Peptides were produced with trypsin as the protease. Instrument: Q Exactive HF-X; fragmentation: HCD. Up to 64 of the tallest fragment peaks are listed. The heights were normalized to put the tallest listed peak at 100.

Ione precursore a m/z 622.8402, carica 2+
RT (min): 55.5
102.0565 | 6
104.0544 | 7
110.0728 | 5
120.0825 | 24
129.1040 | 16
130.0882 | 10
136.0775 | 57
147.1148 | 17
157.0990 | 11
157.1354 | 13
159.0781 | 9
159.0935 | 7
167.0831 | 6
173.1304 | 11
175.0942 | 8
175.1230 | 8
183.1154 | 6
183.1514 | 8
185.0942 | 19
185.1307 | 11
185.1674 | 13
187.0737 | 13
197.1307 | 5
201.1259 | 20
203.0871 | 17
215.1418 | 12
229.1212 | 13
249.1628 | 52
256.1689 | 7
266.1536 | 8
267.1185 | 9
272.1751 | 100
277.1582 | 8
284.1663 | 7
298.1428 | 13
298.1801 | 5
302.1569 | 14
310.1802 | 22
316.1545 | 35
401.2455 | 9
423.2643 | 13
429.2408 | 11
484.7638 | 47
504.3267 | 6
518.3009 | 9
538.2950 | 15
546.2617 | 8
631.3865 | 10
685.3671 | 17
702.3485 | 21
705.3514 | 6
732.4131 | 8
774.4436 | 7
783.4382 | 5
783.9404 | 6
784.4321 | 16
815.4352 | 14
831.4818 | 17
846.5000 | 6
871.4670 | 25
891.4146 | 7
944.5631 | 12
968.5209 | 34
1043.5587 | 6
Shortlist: {"LYPSVFN[Deamidated]LYK": "high"}
PTMs: deamidation on N7; Mass error: +13.6 ppm; Observed mass: 1243.666 Da
Peak identities:
- Imm-F, 120.0825
- y1-H2O, 129.1040
- y1-NH3, 130.0882
- Imm-Y, 136.0775
- y1, 147.1148
- a2, 249.1628
- PSV-H2O internal, 266.1536
- b2, 277.1582
- PSV internal, 284.1663
- y2, 310.1802
- y3, 423.2643
- y8²⁺, 484.7638
- y4, 538.2950
- PSVFN[Deamidated] internal, 546.2617
- y5, 685.3671
- y6, 784.4321
- y7, 871.4670
- y8, 968.5209